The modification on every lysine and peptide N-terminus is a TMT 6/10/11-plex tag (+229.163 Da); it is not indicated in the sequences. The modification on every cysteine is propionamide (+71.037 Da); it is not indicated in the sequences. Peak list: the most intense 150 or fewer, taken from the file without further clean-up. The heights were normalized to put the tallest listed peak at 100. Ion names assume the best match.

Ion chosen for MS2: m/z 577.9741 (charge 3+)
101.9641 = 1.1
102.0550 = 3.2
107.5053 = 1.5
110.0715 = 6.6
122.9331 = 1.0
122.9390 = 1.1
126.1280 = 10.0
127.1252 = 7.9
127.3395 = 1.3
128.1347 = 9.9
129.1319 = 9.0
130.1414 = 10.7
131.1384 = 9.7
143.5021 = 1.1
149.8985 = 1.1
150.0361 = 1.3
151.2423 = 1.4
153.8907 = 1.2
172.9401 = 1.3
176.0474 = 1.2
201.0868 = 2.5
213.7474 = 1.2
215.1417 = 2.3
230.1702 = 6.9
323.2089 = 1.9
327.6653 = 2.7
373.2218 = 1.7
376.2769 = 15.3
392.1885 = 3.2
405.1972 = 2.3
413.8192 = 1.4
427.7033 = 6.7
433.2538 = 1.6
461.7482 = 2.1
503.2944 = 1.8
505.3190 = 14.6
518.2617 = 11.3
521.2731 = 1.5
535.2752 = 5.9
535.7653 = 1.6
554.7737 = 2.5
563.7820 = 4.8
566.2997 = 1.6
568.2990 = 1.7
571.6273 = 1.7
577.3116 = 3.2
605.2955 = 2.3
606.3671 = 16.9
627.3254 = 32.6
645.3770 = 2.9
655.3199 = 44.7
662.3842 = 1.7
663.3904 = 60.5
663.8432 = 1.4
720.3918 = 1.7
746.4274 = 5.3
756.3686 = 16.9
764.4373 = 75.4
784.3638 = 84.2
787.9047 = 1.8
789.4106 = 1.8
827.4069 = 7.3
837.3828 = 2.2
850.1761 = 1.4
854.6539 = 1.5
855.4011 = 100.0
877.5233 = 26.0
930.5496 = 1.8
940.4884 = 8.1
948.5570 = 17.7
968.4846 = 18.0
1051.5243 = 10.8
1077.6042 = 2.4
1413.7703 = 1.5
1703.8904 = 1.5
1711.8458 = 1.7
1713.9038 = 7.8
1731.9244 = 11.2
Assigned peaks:
y1 +K	376.2769
y2 +E	505.3190
y3 +T	606.3671
y4 +G	663.3904
y5 +T	764.4373
y6 +L	877.5233
y7 +A	948.5570
y8 +E	1077.6042
b3 +GCG	518.2617
b4 +H	655.3199
b5 +E	784.3638
b6 +A	855.4011
b7 +L	968.4846
b8++ +T	535.2752
b9++ +G	563.7820
y4-H2O	645.3770
y5-H2O	746.4274
y7-H2O	930.5496
b6-H2O	837.3828
b8-H2O	1051.5243
b9-H2O++	554.7737
b10-H2O++	605.2955
a4	627.3254
a5	756.3686
a6	827.4069
a7	940.4884
parent	1731.9244
internal-EA	201.0868
internal-LT	215.1417
E immonium	102.0550
H immonium	110.0715
intact tag	230.1702
tag reporter	126.1280
tag reporter	127.1252
tag reporter	128.1347
tag reporter	129.1319
tag reporter	130.1414
tag reporter	131.1384
Candidate sequences:
1. GCGHEALTGTEK: 99%
Modified residues: only the fixed ones
Chemical formula: C67[13C]8H124N18[15N]2O24S
Calculated mass: 1730.9027 Da
Precursor error: -1.3 ppm
Bond coverage: 9 of 11
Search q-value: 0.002
Taxon: Mus musculus
Termini: one end was not made by the enzyme

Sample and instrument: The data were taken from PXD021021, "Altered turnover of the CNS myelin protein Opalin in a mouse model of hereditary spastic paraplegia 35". The material is from Mus musculus. Conditions of this sample: material: brain myelin; mixed conditions: wild type and FA2H knockout at 6, 13 and 17 months. Protease: trypsin. The mass spectrometer used for acquisition was LTQ Orbitrap Velos. Charge deconvolution was applied to those fragments whose charge was readable.